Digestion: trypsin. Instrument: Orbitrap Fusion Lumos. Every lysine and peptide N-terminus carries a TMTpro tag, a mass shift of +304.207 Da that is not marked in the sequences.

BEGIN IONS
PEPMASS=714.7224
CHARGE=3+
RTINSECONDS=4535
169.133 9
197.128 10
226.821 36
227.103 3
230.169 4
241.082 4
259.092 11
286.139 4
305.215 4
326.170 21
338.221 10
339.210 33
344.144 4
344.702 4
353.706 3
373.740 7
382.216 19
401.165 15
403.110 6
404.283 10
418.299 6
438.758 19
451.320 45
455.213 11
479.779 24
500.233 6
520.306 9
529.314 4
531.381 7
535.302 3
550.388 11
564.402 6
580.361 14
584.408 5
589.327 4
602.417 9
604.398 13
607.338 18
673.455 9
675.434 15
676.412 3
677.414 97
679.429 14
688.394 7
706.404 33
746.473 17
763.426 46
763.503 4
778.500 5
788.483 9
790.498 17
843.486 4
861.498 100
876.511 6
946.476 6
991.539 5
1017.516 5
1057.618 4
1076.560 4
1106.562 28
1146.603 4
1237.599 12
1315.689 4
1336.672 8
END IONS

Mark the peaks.
PE internal 227.103
GID internal 286.139
whole tag 305.215
y3^2 339.210
IDD internal 344.144
GIDD internal 401.165
y1 451.320
b3 520.306
y2 580.361
b4-H2O 589.327
b4 607.338
y3 677.414
b5-H2O 688.394
b5 706.404
b6 763.426
y4 790.498
b7 876.511
b8 991.539
b9 1106.562

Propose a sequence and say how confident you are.
1) SGASVGIDDM[Oxidation]VIPEK [confident]

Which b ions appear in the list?
b3, b4, b5, b6, b7, b8 and b9.